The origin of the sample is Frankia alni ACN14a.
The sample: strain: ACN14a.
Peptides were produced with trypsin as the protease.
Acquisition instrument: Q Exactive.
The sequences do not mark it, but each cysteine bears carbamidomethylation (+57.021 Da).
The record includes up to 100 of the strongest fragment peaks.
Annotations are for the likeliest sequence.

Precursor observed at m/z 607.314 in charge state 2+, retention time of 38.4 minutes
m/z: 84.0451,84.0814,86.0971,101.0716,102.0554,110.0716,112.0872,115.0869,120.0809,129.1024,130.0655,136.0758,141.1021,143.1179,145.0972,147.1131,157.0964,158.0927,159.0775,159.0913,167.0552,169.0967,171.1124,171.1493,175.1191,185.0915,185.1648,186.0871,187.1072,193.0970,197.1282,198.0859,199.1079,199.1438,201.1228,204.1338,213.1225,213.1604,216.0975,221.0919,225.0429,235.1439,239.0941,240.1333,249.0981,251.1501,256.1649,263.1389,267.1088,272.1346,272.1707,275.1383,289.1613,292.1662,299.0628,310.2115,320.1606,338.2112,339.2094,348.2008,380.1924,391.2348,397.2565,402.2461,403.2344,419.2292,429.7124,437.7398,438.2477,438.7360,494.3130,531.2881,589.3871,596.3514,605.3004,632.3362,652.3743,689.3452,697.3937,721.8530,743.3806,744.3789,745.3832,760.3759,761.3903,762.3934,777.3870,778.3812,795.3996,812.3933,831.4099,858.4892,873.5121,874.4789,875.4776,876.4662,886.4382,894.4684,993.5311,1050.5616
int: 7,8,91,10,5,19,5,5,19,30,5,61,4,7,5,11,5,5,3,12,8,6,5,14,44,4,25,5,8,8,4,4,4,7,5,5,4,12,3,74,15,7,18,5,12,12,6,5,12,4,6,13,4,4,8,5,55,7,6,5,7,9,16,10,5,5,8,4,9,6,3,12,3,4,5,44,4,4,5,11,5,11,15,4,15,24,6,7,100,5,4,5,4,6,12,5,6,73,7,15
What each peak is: y(1) +R at 175.12; y(2) +N at 289.16; y(3) +L at 402.25; y(4) +E at 531.29; y(5) +T at 632.34; y(6) +Y at 795.40; y(7) +V at 894.47; y(8) +V at 993.53; y(9) +G at 1050.56; b(2) +YG at 221.09; b(3) +V at 320.16; b(4) +V at 419.23; y(1)-NH3 at 158.09; y(2)-NH3 at 272.13; y(6)-H2O at 777.39; y(7)-H2O^2 at 438.74; a(2) at 193.10; a(3) at 292.17; a(4) at 391.23; GV-CO internal at 129.10; GV internal at 157.10; VV-CO internal at 171.15; VV internal at 199.14; VY-CO internal at 235.14; GVV internal at 256.16; VY internal at 263.14; immonium E-H2O at 84.05; immonium L/I at 86.10; immonium E at 102.06; immonium R-NH3 at 112.09; immonium Y at 136.08
Leading candidate: YGVVYTELNR
Match probability: 99%
Modifications: none | Formula: C55H84N14O17 | Theoretical neutral mass: 1212.6139 Da | Intensity explained: 57% | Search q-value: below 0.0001 | Protein match: DNA repair protein RecN (recN, Q0RFC5) | Protein positions: 166-175 | Neutral mass: 1212.613 Da | Residues whose order the peaks leave open: none